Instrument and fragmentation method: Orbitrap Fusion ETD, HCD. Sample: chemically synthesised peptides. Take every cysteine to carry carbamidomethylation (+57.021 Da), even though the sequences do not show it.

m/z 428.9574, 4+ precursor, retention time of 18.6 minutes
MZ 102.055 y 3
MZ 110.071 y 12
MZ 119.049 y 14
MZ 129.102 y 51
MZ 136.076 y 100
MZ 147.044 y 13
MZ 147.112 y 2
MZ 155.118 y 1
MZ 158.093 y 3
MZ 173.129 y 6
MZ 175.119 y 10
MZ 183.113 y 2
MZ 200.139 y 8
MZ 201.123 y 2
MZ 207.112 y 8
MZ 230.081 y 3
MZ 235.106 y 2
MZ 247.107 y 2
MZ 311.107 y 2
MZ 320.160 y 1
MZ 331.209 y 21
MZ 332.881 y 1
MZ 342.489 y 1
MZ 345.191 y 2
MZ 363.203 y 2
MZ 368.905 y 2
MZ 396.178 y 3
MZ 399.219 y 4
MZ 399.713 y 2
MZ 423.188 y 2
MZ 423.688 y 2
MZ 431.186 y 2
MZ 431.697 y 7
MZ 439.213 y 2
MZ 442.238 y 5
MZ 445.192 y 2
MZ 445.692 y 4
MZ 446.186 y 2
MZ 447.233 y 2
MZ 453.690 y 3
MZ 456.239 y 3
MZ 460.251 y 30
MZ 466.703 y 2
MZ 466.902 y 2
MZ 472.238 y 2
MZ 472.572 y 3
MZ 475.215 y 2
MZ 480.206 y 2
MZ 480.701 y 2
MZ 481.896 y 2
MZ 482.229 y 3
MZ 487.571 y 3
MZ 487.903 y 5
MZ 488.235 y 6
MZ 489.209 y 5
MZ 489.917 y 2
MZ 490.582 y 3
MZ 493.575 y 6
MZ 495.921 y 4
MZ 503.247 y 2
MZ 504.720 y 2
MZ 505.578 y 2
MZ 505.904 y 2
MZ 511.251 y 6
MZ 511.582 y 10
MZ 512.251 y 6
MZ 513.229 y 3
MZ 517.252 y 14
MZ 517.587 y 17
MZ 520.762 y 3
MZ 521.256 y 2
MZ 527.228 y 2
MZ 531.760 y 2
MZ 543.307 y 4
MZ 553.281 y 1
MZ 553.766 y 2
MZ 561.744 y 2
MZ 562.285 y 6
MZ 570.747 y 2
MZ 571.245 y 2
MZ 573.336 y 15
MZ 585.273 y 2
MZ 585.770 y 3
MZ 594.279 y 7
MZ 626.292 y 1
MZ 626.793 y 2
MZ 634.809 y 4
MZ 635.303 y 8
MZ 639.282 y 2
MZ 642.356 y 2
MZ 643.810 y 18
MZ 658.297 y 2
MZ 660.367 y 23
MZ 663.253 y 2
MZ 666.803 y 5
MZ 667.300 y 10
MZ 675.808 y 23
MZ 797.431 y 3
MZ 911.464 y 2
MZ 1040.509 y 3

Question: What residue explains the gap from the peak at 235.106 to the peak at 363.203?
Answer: The residue matching the gap of 128.097 is lysine (K), residue mass 128.095.

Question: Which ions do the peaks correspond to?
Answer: 102.055 = E immonium, 110.071 = H immonium, 136.076 = Y immonium, 158.093 = y1-NH3, 173.129 = int SI-CO, 175.119 = y1, 183.113 = int SI-H2O, 200.139 = int AK, 201.123 = int SI, 207.112 = a2, 235.106 = b2, 311.107 = int YM(ox), 331.209 = y3, 345.191 = b3-H2O, 363.203 = b3, 399.219 = y7++, 399.713 = y7++ isotope, 442.238 = y4-H2O, 447.233 = y8-H2O++, 456.239 = y8++, 460.251 = y4, 493.575 = y12+++, 512.251 = y9-NH3++, 517.252 = y13+++, 517.587 = y13+++ isotope, 520.762 = y9++, 521.256 = y9++ isotope, 527.228 = b8++, 561.744 = b9-H2O++, 562.285 = y10-CH4SO++, 570.747 = b9++, 571.245 = b9++ isotope, 573.336 = y5, 585.273 = y10-H2O++, 585.770 = y10-NH3++, 594.279 = y10++, 642.356 = y6-H2O, 643.810 = y11-CH4SO++, 660.367 = y6, 666.803 = y11-H2O++, 667.300 = y11-NH3++, 675.808 = y11++, 797.431 = y7, 911.464 = y8, 1040.509 = y9

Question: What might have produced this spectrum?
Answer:
#1 YAKYM(ox)ENHSIEGVR - very strong

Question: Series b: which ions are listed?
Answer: b2, b3, b8 and b9.